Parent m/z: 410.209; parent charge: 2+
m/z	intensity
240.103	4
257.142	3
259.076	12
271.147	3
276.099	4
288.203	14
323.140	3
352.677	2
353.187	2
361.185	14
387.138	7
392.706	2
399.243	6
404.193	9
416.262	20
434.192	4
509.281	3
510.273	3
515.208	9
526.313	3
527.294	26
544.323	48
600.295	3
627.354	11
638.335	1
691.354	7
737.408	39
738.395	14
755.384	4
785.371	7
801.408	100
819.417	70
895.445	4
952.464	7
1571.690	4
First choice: QM[+15.9949]QGAIR
Est. probability: 99%
Other contenders: none in contention
Modified residues: oxidation on M2; Theoretical neutral mass: 818.4069 Da; Matched intensity: 45%; Bonds covered: 4 of 6; Stretches of unproven order: G4-A5, I6-R7
Interpreted peaks: 819.42 prec; 544.32 y5; 527.29 y5-NH3; 416.26 y4; 288.20 y2; 259.08 b2-NH3; 627.35 y6-CH4SO; 691.35 y6; 276.10 b2

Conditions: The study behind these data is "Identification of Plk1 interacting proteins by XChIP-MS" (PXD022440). Sample origin: Xenopus laevis. Formaldehyde cross-linked nuclei, sonication, immunoprecipitation with anti-Plk1 or pre-immune serum on protein A Sepharose, short SDS-PAGE, in-gel trypsin digestion; nanoRSLC C18 75 cm, 180 min gradient, TripleTOF 4600, DDA top 20 CID. Sample details: material: chromatin immunoprecipitate from sperm nuclei replicated in egg extract; extract: formaldehyde cross-linked chromatin immunoprecipitation, in-gel tryptic digest. Protease used: trypsin. Spectrometer: TripleTOF 4600.